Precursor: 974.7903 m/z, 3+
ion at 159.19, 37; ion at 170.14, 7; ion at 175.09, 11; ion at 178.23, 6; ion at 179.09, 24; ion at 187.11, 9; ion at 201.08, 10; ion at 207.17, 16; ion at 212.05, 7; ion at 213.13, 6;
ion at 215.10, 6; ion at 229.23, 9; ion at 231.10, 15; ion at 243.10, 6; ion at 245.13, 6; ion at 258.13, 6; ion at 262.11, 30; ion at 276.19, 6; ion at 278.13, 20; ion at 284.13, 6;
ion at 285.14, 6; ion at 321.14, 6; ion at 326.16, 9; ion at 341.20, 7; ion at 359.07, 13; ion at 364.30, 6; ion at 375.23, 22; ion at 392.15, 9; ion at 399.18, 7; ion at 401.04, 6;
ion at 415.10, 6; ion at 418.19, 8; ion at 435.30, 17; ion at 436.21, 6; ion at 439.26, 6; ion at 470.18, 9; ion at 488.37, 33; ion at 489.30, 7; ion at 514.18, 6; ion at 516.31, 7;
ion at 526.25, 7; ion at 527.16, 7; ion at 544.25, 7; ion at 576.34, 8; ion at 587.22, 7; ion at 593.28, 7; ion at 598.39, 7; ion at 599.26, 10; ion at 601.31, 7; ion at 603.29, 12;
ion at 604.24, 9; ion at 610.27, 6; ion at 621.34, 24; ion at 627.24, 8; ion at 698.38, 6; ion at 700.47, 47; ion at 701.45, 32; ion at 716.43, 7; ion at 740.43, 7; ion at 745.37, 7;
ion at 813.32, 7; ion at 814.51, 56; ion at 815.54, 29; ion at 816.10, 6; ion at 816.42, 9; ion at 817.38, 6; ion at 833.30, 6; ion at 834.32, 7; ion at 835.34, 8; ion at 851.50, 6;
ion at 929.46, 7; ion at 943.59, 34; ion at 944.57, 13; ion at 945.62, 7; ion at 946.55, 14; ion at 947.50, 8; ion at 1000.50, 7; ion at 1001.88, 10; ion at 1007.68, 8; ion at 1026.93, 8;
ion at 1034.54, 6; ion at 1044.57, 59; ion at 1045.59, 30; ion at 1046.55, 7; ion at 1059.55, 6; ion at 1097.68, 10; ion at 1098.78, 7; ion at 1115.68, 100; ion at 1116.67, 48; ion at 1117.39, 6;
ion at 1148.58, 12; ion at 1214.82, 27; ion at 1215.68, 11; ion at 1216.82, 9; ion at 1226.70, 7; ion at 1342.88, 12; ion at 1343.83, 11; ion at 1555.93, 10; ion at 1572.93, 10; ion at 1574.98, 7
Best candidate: [Carbamyl]-YNNWETIEAWTEQVATENPDLISR [85%]
Chemical formula: C128H188N34O45
Mass error: +0.8 ppm
Share of listed intensity explained: 60%
Bonds covered: 17 of 23
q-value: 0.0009
Measured neutral mass: 2921.349 Da
Stretches of unproven order: E5-T6, I7-W10, T11-E12, P19-D20
Assigned peaks:
y1: 175.09
y2: 262.11
y3: 375.23
y4: 488.37
y6: 700.47
y7: 814.51
y8: 943.59
y9: 1044.57
y10: 1115.68
y11: 1214.82
y12: 1342.88
y14: 1572.93
b1: 207.17
b2: 321.14
b3: 435.30
b4: 621.34
b6: 851.50
y10-H2O: 1097.68
b3-NH3: 418.19
b6-H2O: 833.30
b7-H2O: 946.55
a1: 179.09
a4: 593.28
b4-H2O or y5: 603.29
W immonium: 159.19
b3 isotope: 436.21
y4 isotope: 489.30
y7 isotope: 815.54
y8 isotope: 944.57
y9 isotope: 1045.59
y10-H2O isotope: 1098.78
y10 isotope: 1116.67
y11 isotope: 1215.68
y12 isotope: 1343.83

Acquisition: Peptides were generated by digestion with trypsin. Fragmentation was carried out by HCD. The fragment scans are low resolution (about ±0.5 m/z).